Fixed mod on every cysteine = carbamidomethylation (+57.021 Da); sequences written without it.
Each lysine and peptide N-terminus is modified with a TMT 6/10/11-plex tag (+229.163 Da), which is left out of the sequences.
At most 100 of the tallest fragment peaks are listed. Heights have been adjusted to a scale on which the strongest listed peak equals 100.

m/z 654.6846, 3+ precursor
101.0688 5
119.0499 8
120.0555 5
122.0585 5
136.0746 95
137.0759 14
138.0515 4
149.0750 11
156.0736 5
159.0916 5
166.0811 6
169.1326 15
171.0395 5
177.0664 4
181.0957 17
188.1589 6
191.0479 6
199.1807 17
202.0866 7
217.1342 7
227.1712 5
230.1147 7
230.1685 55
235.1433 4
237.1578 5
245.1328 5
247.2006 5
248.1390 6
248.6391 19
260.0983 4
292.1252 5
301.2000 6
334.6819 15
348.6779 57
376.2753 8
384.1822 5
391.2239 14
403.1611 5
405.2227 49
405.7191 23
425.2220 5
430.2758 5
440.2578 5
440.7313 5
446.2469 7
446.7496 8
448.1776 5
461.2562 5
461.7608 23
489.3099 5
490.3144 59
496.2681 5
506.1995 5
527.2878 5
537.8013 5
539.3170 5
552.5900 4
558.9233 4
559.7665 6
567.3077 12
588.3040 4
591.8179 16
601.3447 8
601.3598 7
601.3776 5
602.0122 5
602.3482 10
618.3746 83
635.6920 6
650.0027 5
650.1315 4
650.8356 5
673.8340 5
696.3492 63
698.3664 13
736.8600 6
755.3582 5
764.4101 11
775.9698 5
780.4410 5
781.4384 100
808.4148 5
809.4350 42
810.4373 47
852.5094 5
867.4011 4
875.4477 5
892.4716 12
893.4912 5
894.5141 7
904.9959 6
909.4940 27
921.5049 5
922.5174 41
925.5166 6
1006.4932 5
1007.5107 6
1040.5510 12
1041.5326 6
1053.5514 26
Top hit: EHAELLMQYQNK
Estimated probability: 0.99
Lower-ranked matches: -
Share of listed intensity explained: 64% | Source protein: Ferritin (HaLaN_13617, A0A699Z3B0) | Measured neutral mass: 1961.032 Da
Peak identities: 376.2753 = y1 | 490.3144 = y2 | 618.3746 = y3 | 781.4384 = y4 | 391.2239 = y4^2+ | 909.4940 = y5 | 1040.5510 = y6 | 698.3664 = y9^2+ | 496.2681 = b2 | 248.6391 = b2^2+ | 567.3077 = b3 | 696.3492 = b4 | 348.6779 = b4^2+ | 809.4350 = b5 | 405.2227 = b5^2+ | 922.5174 = b6 | 461.7608 = b6^2+ | 1053.5514 = b7 | 527.2878 = b7^2+ | 736.8600 = b10^2+ | 601.3447 = y3-17 | 764.4101 = y4-17 | 892.4716 = y5-17 | 539.3170 = a3 | 217.1342 = int LM-28 | 245.1328 = int LM | 136.0746 = imm. Y | 230.1685 = intact tag | 137.0759 = imm. Y M+1

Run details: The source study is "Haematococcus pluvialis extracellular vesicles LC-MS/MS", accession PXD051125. Experimental condition: organism: Haematococcus pluvialis; material: extracellular vesicles from culture medium; treatment: high light (350 µmol/m2/s) and sodium acetate (45 mM) stress; extract: exosome protein extraction kit, tryptic peptides; method: TMT labelling, HPLC fractionation, LC-MS/MS. enzyme=trypsin.